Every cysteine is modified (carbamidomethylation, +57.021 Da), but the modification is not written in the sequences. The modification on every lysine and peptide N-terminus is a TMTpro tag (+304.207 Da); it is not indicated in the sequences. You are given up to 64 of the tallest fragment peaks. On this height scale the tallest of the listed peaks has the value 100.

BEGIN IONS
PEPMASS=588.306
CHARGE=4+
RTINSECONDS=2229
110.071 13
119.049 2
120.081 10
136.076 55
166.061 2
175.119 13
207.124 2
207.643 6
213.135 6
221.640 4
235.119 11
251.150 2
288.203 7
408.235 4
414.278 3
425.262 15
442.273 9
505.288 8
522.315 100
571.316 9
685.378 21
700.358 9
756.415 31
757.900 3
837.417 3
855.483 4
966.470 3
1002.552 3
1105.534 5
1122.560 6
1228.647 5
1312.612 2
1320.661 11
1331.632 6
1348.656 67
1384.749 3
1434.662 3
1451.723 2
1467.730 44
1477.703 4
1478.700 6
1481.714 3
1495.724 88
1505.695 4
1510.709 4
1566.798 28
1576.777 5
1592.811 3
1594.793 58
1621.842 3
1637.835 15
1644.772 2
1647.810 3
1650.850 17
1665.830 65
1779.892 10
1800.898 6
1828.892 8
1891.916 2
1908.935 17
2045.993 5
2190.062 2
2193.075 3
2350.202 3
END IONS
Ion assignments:
y1 175.119
y2 288.203
y3 425.262
y3++ 213.135
y4 522.315
y5 685.378
y6 756.415
y7 855.483
y8 1002.552
y10 1228.647
y11 1384.749
y13 1650.850
y14 1779.892
y15 1908.935
b1 442.273
b1++ 221.640
b2 571.316
b3 700.358
b4 837.417
b6 1122.560
b8 1348.656
b9 1495.724
b10 1594.793
b11 1665.830
b12 1828.892
y3-NH3 408.235
y4-NH3 505.288
y15-NH3 1891.916
b6-NH3 1105.534
b8-NH3 1331.632
b9-H2O 1477.703
b9-NH3 1478.700
b10-H2O 1576.777
b11-H2O 1647.810
b14-NH3 2045.993
a1 414.278
a8 1320.661
a9 1467.730
a10 1566.798
a11 1637.835
a12 1800.898
parent 2350.202
internal-PH-CO 207.124
internal-PH 235.119
internal-HL 251.150
Imm-H 110.071
Imm-F 120.081
Imm-Y 136.076
ID: HEEHERPEFVAYPHLR (prob. 0.99)
Molecular formula: C100[13C]7H157N29[15N]2O29
Theoretical neutral mass: 2349.1939 Da
Matched intensity: 94%
Backbone bonds with an ion: 14 of 15
Taxon: Rattus norvegicus
Residues whose order the peaks leave open: P7-E8

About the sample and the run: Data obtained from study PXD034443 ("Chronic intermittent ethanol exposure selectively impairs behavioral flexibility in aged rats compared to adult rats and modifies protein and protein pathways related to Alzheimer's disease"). Taxonomy: Rattus norvegicus. Experimental condition: material: hippocampus; time: young adult (8 weeks old at start); tmt mix: ethanol gavage and water gavage rats; fraction: 2. Protease for the digest: trypsin. Data were collected on Q Exactive HF.